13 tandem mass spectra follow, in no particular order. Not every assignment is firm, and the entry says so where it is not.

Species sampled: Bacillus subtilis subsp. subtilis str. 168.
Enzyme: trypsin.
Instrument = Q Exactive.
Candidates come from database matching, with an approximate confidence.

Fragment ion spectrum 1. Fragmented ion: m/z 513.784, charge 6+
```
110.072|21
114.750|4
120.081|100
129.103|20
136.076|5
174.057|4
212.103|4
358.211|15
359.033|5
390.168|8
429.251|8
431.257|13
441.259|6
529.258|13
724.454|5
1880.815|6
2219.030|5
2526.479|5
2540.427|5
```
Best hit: GRLNVLAHVLGKPYEIIFSEFQHAPNK (low)
Peak assignments: 120.081 = imm. F | 110.072 = imm. H | 129.103 = y1-H2O | 358.211 = y3 | 529.258 = y9++ | 431.257 = b8++ | 429.251 = y4 | 390.168 = internal-PYE | 441.259 = b4 | 136.076 = imm. Y | 724.454 = b7 | 212.103 = internal-PN

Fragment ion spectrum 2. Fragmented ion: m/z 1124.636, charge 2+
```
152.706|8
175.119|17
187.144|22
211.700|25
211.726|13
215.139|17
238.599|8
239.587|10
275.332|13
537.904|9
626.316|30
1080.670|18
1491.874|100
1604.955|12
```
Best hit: NSIESLLPLNSPIQNILINR (low)
Peak assignments: 1491.874 = y13 | 626.316 = b6-H2O | 1080.670 = y9 | 175.119 = y1 | 1604.955 = y14

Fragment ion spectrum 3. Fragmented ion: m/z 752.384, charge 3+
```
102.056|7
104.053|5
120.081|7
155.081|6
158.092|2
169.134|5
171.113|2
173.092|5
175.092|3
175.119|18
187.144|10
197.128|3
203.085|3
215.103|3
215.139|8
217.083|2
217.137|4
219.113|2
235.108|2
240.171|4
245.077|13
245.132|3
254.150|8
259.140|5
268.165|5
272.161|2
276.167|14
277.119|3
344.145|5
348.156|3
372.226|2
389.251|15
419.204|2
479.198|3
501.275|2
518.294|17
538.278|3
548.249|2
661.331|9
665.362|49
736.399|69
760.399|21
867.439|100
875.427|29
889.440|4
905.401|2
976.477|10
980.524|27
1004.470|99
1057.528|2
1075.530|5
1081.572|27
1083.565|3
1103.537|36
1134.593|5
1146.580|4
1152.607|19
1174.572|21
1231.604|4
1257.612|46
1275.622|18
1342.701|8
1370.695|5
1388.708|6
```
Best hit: DFRELVDEVATLMAFEITR (very high)
Molecular formula: C100H159N25O32S; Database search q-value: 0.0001; Protein: Uracil phosphoribosyltransferase (upp, P39149); Position in protein: 28-46
Peak assignments: 867.439 = y7 | 1004.470 = b8 | 736.399 = y6 | 665.362 = y5 | 1257.612 = b11-H2O | 1103.537 = b9 | 875.427 = b7 | 1081.572 = y9 | 980.524 = y8 | 760.399 = b6 | 1174.572 = b10 | 1152.607 = y10 | 1275.622 = b11 | 175.119 = y1 | 518.294 = y4 | 389.251 = y3 | 276.167 = y2 | 245.077 = internal-DE | 187.144 = internal-TL-CO | 976.477 = a8 | 661.331 = b5 | 254.150 = internal-VAT-H2O | 215.139 = internal-TL | 102.056 = imm. E | 120.081 = imm. F | 1388.708 = b12 | 155.081 = internal-AT-H2O | 104.053 = imm. M | 1134.593 = y10-H2O | 259.140 = y2-NH3 | 173.092 = internal-AT | 344.145 = internal-VDE | 1370.695 = b12-H2O | 217.137 = internal-LM-CO | 1146.580 = a10 | 348.156 = internal-AFE | 277.119 = internal-FE | 215.103 = internal-VD | 203.085 = internal-MA | 479.198 = internal-MAFE | 175.092 = internal-MA-CO | 245.132 = internal-LM | 197.128 = internal-TL-H2O | 372.226 = y3-NH3 | 219.113 = internal-AF | 548.249 = b4 | 235.108 = a2 | 158.092 = y1-NH3 | 217.083 = internal-DE-CO | 272.161 = internal-VAT | 419.204 = b3 | 171.113 = internal-VA

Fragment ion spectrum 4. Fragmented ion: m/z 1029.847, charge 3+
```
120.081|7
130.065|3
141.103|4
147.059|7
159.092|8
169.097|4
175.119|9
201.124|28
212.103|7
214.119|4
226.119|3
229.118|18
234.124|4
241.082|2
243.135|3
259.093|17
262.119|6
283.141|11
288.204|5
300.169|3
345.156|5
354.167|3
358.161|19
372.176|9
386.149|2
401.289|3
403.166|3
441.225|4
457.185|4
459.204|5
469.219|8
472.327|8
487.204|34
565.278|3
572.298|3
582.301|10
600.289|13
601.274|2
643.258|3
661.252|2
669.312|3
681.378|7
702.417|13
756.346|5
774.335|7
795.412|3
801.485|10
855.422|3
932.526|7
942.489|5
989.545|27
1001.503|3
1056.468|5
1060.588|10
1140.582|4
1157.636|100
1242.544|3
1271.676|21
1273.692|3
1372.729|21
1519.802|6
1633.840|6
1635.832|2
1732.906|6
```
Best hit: DIEELC[+71.0371]PNAWLVNFTNPAGMVTEALLR (high)
Protein: Probable 6-phospho-beta-glucosidase (licH, P46320); Position in protein: 135-161
Peak assignments: 1157.636 = y11 | 487.204 = b4 | 201.124 = a2 | 989.545 = y9 | 1271.676 = y12 | 1372.729 = y13 | 358.161 = b3 | 229.118 = b2 | 259.093 = internal-EE | 702.417 = y6 | 600.289 = b5 | 283.141 = internal-PNA | 801.485 = y7 | 1060.588 = y10 | 582.301 = internal-PNAWL | 175.119 = y1 | 372.176 = internal-IEE | 469.219 = internal-PNAW | 159.092 = imm. W | 472.327 = y4 | 681.378 = internal-PNAWLV | 120.081 = imm. F | 932.526 = y8 | 212.103 = internal-PN | 774.335 = b6 | 1519.802 = y14 | 1633.840 = y15 | 1732.906 = y16 | 262.119 = internal-NF | 288.204 = y2 | 1056.468 = b9 | 169.097 = internal-PA | 457.185 = internal-C[+71.0371]PNA | 214.119 = internal-VN | 234.124 = internal-NF-CO | 141.103 = internal-PA-CO | 401.289 = y3 | 1242.544 = b10 | 354.167 = internal-IEE-H2O | 572.298 = a5 | 226.119 = internal-PAG | 300.169 = internal-WL | 243.135 = internal-IE | 241.082 = internal-EE-H2O | 386.149 = internal-C[+71.0371]PN

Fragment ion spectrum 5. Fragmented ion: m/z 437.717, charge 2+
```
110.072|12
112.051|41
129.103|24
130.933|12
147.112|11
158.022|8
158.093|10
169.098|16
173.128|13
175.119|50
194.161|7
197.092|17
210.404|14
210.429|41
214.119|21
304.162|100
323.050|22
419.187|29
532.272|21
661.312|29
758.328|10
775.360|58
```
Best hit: VNELDER (very high)
Molecular formula: C35H59N11O15; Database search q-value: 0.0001; Protein: Septum site-determining protein DivIVA (divIVA, P71021); Position in protein: 50-56
Peak assignments: 304.162 = y2 | 775.360 = y6 | 175.119 = y1 | 419.187 = y3 | 661.312 = y5 | 532.272 = y4 | 214.119 = b2 | 197.092 = b2-NH3 | 758.328 = y6-NH3 | 158.093 = y1-NH3

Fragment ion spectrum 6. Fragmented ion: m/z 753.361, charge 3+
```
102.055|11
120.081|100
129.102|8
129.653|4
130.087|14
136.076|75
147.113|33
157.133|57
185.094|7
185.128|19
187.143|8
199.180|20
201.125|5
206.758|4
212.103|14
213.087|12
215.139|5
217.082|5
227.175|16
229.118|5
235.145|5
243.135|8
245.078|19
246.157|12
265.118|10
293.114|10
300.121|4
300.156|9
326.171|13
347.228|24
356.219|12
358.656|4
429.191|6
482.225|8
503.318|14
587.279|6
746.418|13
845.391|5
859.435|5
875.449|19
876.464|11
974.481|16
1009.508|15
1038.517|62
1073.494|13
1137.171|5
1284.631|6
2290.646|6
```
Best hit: AIDESTIDEFVYENEGVSLK (very high)
Molecular formula: C99H152N22O38; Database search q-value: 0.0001; Protein: Biotin carboxyl carrier protein of acetyl-CoA carboxylase (accB, P49786); Position in protein: 13-32
Peak assignments: 120.081 = imm. F | 136.076 = imm. Y | 1038.517 = y9 | 157.133 = a2 | 147.113 = y1 | 347.228 = y3 | 185.128 = b2 | 875.449 = y8 | 245.078 = internal-DE | 130.087 = y1-NH3 | 503.318 = y5 | 746.418 = y7 | 102.055 = imm. E | 265.118 = internal-YE-CO | 293.114 = internal-YE | 300.156 = b3 | 129.102 = y1-H2O | 429.191 = b4 | 1284.631 = y11 | 229.118 = internal-ID | 217.082 = internal-ES | 845.391 = b8 | 215.139 = y4-NH3++ | 201.125 = internal-SL

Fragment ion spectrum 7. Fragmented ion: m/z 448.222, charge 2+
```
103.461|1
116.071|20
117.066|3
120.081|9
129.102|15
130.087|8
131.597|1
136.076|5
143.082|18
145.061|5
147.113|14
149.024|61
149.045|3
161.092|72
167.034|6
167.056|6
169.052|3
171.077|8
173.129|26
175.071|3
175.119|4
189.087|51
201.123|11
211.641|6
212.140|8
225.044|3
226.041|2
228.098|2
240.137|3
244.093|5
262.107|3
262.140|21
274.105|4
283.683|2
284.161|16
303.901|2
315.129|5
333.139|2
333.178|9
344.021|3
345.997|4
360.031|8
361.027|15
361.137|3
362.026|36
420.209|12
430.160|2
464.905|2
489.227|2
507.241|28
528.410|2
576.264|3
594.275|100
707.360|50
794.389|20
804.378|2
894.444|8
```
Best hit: TSISSSADK (very high)
Molecular formula: C35H62N10O17; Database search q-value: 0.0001; Protein: Glucose-6-phosphate 1-dehydrogenase (zwf, P54547); Position in protein: 63-71
Peak assignments: 594.275 = y6 | 161.092 = a2 | 189.087 = b2 | 707.360 = y7 | 507.241 = y5 | 173.129 = internal-SI-CO | 262.140 = y2 | 794.389 = y8 | 284.161 = b3-H2O | 129.102 = y1-H2O | 147.113 = y1 | 420.209 = y4 | 201.123 = internal-SI | 333.178 = y3 | 171.077 = b2-H2O | 130.087 = y1-NH3 | 274.105 = internal-SAD | 175.071 = internal-SS | 576.264 = y6-H2O | 361.137 = internal-SSAD | 489.227 = y5-H2O | 333.139 = internal-SSSA

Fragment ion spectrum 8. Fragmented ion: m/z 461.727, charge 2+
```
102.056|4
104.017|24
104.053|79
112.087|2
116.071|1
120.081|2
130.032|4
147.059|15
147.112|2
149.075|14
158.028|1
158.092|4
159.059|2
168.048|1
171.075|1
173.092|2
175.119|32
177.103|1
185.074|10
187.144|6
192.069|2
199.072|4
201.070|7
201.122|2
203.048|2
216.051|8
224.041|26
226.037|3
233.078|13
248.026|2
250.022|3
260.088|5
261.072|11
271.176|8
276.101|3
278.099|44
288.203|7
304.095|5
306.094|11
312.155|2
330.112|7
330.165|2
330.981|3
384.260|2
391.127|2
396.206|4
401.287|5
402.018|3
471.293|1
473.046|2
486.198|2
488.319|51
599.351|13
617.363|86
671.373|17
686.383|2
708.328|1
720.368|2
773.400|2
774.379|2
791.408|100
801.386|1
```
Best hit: MC[+71.0371]ESLLR (high)
Protein: Probable NADH-dependent butanol dehydrogenase 1 (yugJ, O05239); Position in protein: 216-222
Peak assignments: 791.408 = y6 | 617.363 = y5 | 104.053 = imm. M | 488.319 = y4 | 278.099 = a2 | 175.119 = y1 | 599.351 = y5-H2O | 306.094 = b2 | 271.176 = y2-NH3 | 288.203 = y2 | 401.287 = y3 | 304.095 = internal-C[+71.0371]E | 102.056 = imm. E | 158.092 = y1-NH3 | 396.206 = y6++ | 276.101 = internal-C[+71.0371]E-CO | 774.379 = y6-NH3 | 330.165 = internal-ESL | 773.400 = y6-H2O | 201.122 = internal-SL | 312.155 = internal-ESL-H2O | 391.127 = internal-C[+71.0371]ES | 384.260 = y3-NH3 | 112.087 = imm. R-NH3 | 471.293 = y4-NH3

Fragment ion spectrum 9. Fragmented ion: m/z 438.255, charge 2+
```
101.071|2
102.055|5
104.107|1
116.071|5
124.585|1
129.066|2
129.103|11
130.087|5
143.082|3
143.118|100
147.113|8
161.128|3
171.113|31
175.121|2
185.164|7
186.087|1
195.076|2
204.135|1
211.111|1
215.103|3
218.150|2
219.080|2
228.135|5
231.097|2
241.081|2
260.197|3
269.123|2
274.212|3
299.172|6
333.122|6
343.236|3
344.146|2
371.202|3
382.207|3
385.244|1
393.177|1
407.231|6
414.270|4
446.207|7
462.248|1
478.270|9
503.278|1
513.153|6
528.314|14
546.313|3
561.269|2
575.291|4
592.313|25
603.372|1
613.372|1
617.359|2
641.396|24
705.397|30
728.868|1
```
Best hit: AVINAM[Oxidation]IK (very high)
Molecular formula: C38H70N10O11S; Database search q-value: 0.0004; Protein: GTP cyclohydrolase 1 type 2 homolog (yqfO, P54472); Position in protein: 215-222
Peak assignments: 143.118 = a2 | 171.113 = b2 | 705.397 = y6 | 592.313 = y5 | 641.396 = y6-CH4SO | 528.314 = y5-CH4SO | 129.103 = y1-H2O | 478.270 = y4 | 147.113 = y1 | 446.207 = internal-INAM[Oxidation] | 333.122 = internal-NAM[Oxidation] | 407.231 = y3 | 299.172 = internal-INA | 228.135 = internal-IN | 130.087 = y1-NH3 | 414.270 = y4-CH4SO | 575.291 = y5-NH3 | 260.197 = y2 | 343.236 = y3-CH4SO | 219.080 = internal-AM[Oxidation] | 186.087 = internal-NA

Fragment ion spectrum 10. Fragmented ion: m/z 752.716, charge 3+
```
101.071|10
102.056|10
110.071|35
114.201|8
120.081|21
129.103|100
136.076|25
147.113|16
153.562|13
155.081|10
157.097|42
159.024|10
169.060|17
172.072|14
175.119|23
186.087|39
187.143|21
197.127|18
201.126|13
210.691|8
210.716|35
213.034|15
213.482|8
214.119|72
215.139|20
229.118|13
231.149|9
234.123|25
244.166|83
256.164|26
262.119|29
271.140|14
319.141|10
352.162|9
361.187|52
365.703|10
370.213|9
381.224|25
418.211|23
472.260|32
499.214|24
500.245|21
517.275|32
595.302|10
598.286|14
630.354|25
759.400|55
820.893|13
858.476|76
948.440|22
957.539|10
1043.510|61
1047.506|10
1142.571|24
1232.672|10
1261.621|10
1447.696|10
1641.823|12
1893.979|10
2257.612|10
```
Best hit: GVVNFVPGSGAEVGDYLVDHPK (high)
Molecular formula: C102H154N26O32; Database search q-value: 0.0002; Protein: 1-pyrroline-5-carboxylate dehydrogenase 2 (putC, P94391); Position in protein: 229-250
Peak assignments: 129.103 = a2 | 244.166 = y2 | 1043.510 = y9 | 361.187 = internal-VNF | 157.097 = b2 | 110.071 = imm. H | 517.275 = b5 | 256.164 = b3 | 136.076 = imm. Y | 381.224 = y3 | 1142.571 = y10 | 499.214 = internal-PGSGAE | 120.081 = imm. F | 500.245 = b5-NH3 | 147.113 = y1 | 820.893 = y16++ | 102.056 = imm. E | 370.213 = b4 | 352.162 = internal-VDH

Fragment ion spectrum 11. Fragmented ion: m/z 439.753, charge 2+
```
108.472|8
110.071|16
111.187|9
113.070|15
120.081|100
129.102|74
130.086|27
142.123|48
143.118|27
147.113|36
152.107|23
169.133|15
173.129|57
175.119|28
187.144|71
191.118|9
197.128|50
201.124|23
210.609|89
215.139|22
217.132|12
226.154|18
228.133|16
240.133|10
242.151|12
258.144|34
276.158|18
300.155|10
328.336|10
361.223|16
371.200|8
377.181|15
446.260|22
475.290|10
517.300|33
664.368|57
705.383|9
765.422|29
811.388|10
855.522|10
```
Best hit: LTFAGIEK (very high)
Molecular formula: C41H67N9O12; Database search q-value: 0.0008; Protein: Dihydrolipoyllysine-residue succinyltransferase component of 2-oxoglutarate dehydrogenase complex (odhB, P16263); Position in protein: 301-308
Peak assignments: 120.081 = imm. F | 129.102 = y1-H2O | 187.144 = a2 | 664.368 = y6 | 197.128 = b2-H2O | 147.113 = y1 | 258.144 = y2-H2O | 517.300 = y5 | 765.422 = y7 | 130.086 = y1-NH3 | 446.260 = y4 | 215.139 = b2 | 276.158 = y2 | 377.181 = internal-TFAG | 242.151 = internal-AGI | 300.155 = internal-GIE

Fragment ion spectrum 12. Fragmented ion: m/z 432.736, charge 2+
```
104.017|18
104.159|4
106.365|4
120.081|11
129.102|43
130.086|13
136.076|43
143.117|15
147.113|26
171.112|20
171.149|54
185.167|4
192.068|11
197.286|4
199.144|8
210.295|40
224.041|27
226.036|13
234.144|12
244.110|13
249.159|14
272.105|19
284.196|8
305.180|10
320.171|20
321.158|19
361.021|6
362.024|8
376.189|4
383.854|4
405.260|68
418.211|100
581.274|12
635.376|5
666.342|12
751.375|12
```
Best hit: LGLYPC[+71.0371]K (high)
Protein: CTP synthase (pyrG, P13242); Position in protein: 433-439
Peak assignments: 418.211 = y3 | 129.102 = y1-H2O | 136.076 = imm. Y | 147.113 = y1 | 171.112 = b2 | 321.158 = y2 | 143.117 = a2 | 130.086 = y1-NH3 | 581.274 = y4 | 751.375 = y6 | 284.196 = b3 | 376.189 = y6++

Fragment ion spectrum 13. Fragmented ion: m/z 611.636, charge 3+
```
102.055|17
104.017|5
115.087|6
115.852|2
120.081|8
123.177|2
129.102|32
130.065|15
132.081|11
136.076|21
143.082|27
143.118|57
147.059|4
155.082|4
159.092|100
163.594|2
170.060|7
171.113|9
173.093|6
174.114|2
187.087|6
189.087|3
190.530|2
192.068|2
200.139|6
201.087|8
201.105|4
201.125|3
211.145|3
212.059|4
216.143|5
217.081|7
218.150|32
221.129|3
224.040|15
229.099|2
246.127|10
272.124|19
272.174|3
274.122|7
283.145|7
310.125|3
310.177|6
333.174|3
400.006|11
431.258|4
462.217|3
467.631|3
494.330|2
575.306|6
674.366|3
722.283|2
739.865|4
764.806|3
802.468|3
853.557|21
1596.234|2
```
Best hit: GLWSEEEEAKVIEDAK (high)
Molecular formula: C80H125N19O30; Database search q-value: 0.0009; Protein: Pyruvate dehydrogenase E1 component subunit alpha (pdhA, P21881); Position in protein: 310-325
Peak assignments: 159.092 = imm. W | 143.118 = a2 | 218.150 = y2 | 129.102 = y1-H2O | 102.055 = imm. E | 171.113 = b2 | 200.139 = y2-H2O | 575.306 = y5 | 674.366 = y6 | 333.174 = y3 | 201.125 = y2-NH3 | 462.217 = y4 | 802.468 = y7